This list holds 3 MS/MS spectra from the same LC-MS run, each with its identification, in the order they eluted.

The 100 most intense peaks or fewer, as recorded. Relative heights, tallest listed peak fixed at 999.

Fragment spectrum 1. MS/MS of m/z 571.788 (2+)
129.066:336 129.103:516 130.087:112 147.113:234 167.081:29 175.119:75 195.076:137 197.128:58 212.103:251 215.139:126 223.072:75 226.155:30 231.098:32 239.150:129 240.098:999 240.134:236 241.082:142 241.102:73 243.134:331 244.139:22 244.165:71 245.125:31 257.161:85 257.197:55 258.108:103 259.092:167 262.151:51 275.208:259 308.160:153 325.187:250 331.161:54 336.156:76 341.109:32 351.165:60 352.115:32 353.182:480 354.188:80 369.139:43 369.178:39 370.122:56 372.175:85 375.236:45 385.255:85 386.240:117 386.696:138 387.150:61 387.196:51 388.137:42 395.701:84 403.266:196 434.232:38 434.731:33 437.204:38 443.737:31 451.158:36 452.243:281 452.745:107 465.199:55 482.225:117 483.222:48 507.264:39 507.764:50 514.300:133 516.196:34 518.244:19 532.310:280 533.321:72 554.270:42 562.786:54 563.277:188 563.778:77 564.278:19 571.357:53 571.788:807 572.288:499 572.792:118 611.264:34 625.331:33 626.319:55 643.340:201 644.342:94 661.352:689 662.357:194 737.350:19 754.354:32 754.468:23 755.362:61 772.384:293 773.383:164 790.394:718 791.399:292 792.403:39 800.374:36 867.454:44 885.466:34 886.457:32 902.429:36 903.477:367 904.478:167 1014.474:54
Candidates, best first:
1. [-17.0265]-QQLEEEQKK, probability 0.99
Identified fragments: 147.113 [y1], 275.208 [y2], 403.266 [y3], 532.310 [y4], 661.352 [y5], 790.394 [y6], 395.701 [y6 2+], 903.477 [y7], 452.243 [y7 2+], 240.098 [b2], 353.182 [b3], 482.225 [b4], 611.264 [b5], 129.103 [y1-H2O], 130.087 [y1-NH3], 257.197 [y2-H2O], 385.255 [y3-H2O], 386.240 [y3-NH3], 514.300 [y4-H2O], 643.340 [y5-H2O], 772.384 [y6-H2O], 386.696 [y6-H2O 2+], 885.466 [y7-H2O], 886.457 [y7-NH3], 507.264 [y8-H2O 2+], 507.764 [y8-NH3 2+], 223.072 [b2-NH3], 336.156 [b3-NH3], 465.199 [b4-NH3], 212.103 [a2], 325.187 [a3], 562.786 [prec-H2O 2+], 563.277 [prec-NH3 2+], 571.788 [prec 2+], 215.139 [int(LE-CO)], 231.098 [int(EE-CO)], 241.082 [int(EE-H2O)], 243.134 [int(LE)], 257.161 [int(QK)], 258.108 [int(EQ)], 259.092 [int(EE)], 369.139 [int(EEQ-H2O)], 370.122 [int(EEE-H2O)], 372.175 [int(LEE)], 387.150 [int(EEQ)], 388.137 [int(EEE)], 516.196 [int(EEEQ)], 241.102 [b2 isotope], 244.139 [int(LE) isotope], 354.188 [b3 isotope], 387.196 [y6-H2O 2+ isotope], 452.745 [y7 2+ isotope], 563.778 [prec-NH3 2+ isotope], 564.278 [prec-NH3 2+ 2nd isotope], 572.288 [prec 2+ isotope], 572.792 [prec 2+ 2nd isotope], 644.342 [y5-H2O isotope], 662.357 [y5 isotope], 773.383 [y6-H2O isotope], 791.399 [y6 isotope], 792.403 [y6 2nd isotope], 904.478 [y7 isotope]

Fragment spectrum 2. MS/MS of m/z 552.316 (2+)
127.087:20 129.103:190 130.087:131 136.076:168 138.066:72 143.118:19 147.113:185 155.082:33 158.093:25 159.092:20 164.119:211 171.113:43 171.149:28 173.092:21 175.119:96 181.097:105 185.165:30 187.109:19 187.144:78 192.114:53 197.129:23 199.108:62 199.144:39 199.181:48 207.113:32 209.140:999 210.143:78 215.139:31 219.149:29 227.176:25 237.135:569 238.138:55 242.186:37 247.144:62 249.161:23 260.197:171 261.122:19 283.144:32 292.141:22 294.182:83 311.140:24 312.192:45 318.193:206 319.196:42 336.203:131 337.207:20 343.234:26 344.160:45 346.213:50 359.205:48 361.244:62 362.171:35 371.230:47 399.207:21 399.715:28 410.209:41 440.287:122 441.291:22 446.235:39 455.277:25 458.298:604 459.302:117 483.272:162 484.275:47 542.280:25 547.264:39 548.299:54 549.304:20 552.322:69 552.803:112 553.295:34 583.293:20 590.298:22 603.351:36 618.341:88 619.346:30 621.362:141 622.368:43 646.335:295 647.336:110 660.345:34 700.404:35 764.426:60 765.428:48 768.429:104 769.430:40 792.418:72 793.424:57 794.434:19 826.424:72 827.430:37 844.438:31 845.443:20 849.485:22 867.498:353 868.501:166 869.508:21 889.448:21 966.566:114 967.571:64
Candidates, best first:
1. HVVFYPTLK, probability 0.99
Identified fragments: 147.113 [y1], 260.197 [y2], 361.244 [y3], 458.298 [y4], 621.362 [y5], 768.429 [y6], 867.498 [y7], 966.566 [y8], 237.135 [b2], 336.203 [b3], 483.272 [b4], 646.335 [b5], 844.438 [b7], 129.103 [y1-H2O], 130.087 [y1-NH3], 242.186 [y2-H2O], 343.234 [y3-H2O], 440.287 [y4-H2O], 603.351 [y5-H2O], 849.485 [y7-H2O], 318.193 [b3-H2O], 826.424 [b7-H2O], 209.140 [a2], 455.277 [a4], 618.341 [a5], 171.113 [int(PT-CO)], 171.149 [int(VV-CO)], 181.097 [int(PT-H2O)], 187.144 [int(TL-CO)], 197.129 [int(TL-H2O)], 199.108 [int(PT)], 199.144 [int(VV)], 215.139 [int(TL)], 219.149 [int(VF-CO)], 247.144 [int(VF)], 261.122 [int(YP)], 283.144 [int(FY-CO)], 294.182 [int(PTL-H2O)], 311.140 [int(FY)], 312.192 [int(PTL)], 344.160 [int(YPT-H2O)], 346.213 [int(VVF)], 362.171 [int(YPT)], 410.209 [int(VFY)], 136.076 [immonium Y], 210.143 [a2 isotope], 238.138 [b2 isotope], 319.196 [b3-H2O isotope], 337.207 [b3 isotope], 441.291 [y4-H2O isotope], 459.302 [y4 isotope], 484.275 [b4 isotope], 619.346 [a5 isotope], 622.368 [y5 isotope], 647.336 [b5 isotope], 769.430 [y6 isotope], 827.430 [b7-H2O isotope], 845.443 [b7 isotope], 868.501 [y7 isotope], 869.508 [y7 2nd isotope], 967.571 [y8 isotope]

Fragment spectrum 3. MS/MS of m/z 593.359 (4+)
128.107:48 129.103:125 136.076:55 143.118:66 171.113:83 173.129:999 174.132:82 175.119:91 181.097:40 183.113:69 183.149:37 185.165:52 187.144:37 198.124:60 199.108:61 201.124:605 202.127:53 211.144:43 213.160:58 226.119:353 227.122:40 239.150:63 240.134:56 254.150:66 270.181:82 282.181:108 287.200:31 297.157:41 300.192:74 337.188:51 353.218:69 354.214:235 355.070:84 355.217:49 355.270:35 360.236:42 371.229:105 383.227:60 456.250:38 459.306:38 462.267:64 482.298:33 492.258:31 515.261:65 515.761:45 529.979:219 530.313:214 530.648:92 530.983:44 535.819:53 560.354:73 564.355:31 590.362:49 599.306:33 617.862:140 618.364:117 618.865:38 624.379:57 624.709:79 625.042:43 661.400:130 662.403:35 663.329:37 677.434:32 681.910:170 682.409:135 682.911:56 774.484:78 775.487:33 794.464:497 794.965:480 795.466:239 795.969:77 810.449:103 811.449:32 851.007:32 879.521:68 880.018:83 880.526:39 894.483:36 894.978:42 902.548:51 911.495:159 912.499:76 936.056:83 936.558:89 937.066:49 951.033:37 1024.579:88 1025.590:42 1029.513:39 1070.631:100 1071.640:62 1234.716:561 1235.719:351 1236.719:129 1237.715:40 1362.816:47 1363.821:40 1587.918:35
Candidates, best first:
1. SLVTVLGIPQKPIITGYKSSLR, probability 0.99
Identified fragments: 175.119 [y1], 462.267 [y4], 590.362 [y5], 810.449 [y7], 911.495 [y8], 456.250 [y8 2+], 1024.579 [y9], 1234.716 [y11], 617.862 [y11 2+], 1362.816 [y12], 681.910 [y12 2+], 1587.918 [y14], 794.464 [y14 2+], 529.979 [y14 3+], 851.007 [y15 2+], 879.521 [y16 2+], 936.056 [y17 2+], 624.379 [y17 3+], 201.124 [b2], 300.192 [b3], 183.113 [b2-H2O], 282.181 [b3-H2O], 383.227 [b4-H2O], 482.298 [b5-H2O], 173.129 [a2], 143.118 [int(LG-CO)], 171.113 [int(LG)], 183.149 [int(IP-CO)], 185.165 [int(LV-CO)], 198.124 [int(PQ-CO)], 211.144 [int(IP)], 213.160 [int(LV)], 226.119 [int(PQ)], 270.181 [int(VLG)], 354.214 [int(PQK)], 371.229 [int(TVLG)], 564.355 [int(PQKPI)], 677.434 [int(PQKPII)], 136.076 [immonium Y], 174.132 [a2 isotope], 202.127 [b2 isotope], 227.122 [int(PQ) isotope], 355.217 [int(PQK) isotope], 530.313 [y14 3+ isotope], 530.648 [y14 3+ 2nd isotope], 530.983 [y14 3+ 3rd isotope], 618.364 [y11 2+ isotope], 618.865 [y11 2+ 2nd isotope], 624.709 [y17 3+ isotope], 625.042 [y17 3+ 2nd isotope], 682.409 [y12 2+ isotope], 682.911 [y12 2+ 2nd isotope], 794.965 [y14 2+ isotope], 795.466 [y14 2+ 2nd isotope], 795.969 [y14 2+ 3rd isotope], 811.449 [y7 isotope], 880.018 [y16 2+ isotope], 880.526 [y16 2+ 2nd isotope], 912.499 [y8 isotope], 936.558 [y17 2+ isotope], 937.066 [y17 2+ 2nd isotope], 1025.590 [y9 isotope], 1235.719 [y11 isotope], 1236.719 [y11 2nd isotope], 1237.715 [y11 3rd isotope], 1363.821 [y12 isotope]

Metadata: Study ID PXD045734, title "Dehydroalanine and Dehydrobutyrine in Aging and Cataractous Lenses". Derived from Homo sapiens. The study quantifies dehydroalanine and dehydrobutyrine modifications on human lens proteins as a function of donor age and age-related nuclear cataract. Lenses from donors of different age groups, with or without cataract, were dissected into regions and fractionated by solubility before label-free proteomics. Sample conditions: material: lens fiber cells; extract: urea-insoluble fraction. The proteins were cleaved with trypsin. Spectra were recorded on Q Exactive using HCD fragmentation.